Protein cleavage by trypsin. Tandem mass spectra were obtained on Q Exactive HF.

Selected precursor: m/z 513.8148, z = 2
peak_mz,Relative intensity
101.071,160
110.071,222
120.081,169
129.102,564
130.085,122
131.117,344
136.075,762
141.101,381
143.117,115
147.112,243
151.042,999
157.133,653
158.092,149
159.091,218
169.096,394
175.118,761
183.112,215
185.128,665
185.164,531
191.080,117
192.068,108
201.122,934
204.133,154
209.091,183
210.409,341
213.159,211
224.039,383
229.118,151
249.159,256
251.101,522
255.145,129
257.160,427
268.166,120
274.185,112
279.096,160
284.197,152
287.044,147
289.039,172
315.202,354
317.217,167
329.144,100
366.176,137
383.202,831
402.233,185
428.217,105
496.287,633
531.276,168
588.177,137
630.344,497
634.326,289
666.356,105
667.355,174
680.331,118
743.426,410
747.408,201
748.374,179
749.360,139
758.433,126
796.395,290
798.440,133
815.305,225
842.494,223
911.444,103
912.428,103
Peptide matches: {"ALVIVESPAK": "99%"}
PTMs: none; Precursor error: +2.9 ppm; Intensity explained: 28%; Cleavages seen: 7 of 9; Order not shown by the fragments: A1-L2, P8-A9
Interpreted peaks: {"147.112": "y1", "315.202": "y3", "402.233": "y4", "531.276": "y5", "630.344": "y6", "743.426": "y7", "842.494": "y8", "185.128": "b2", "284.197": "b3", "129.102": "y1-18", "130.085": "y1-17", "201.122": "y2-17", "157.133": "a2"}